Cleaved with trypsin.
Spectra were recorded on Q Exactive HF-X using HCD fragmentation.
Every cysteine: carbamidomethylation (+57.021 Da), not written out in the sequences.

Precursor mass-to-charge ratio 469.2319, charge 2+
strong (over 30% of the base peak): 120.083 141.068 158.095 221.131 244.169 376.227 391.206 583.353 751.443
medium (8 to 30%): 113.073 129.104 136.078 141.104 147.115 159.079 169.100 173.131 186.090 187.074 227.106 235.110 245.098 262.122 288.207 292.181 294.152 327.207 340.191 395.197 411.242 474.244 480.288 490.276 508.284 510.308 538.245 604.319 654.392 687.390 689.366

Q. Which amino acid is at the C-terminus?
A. The residue is lysine (K).

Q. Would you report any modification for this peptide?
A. Reportable modification: yes; oxidation on M7.

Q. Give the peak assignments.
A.
* 391.206 = y3
* 120.083 = immonium F
* 327.207 = y3-CH4SO
* 187.074 = b2
* 159.079 = a2
* 129.104 = y1-H2O
* 490.276 = y4
* 604.319 = y5
* 147.115 = y1
* 687.390 = y6-CH4SO
* 294.152 = y2

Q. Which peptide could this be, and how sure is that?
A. ADFNVPM(ox)K
ID confidence: 0.99

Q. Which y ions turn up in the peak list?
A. y1, y2, y3, y4 and y5.

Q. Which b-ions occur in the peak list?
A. b2.

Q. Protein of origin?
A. Phosphoglycerate kinase (pgk, A0A5F0N648, Carnobacterium divergens), residues 20 to 27; it is shared, with other genes numbering 1.

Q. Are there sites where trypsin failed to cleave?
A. None present.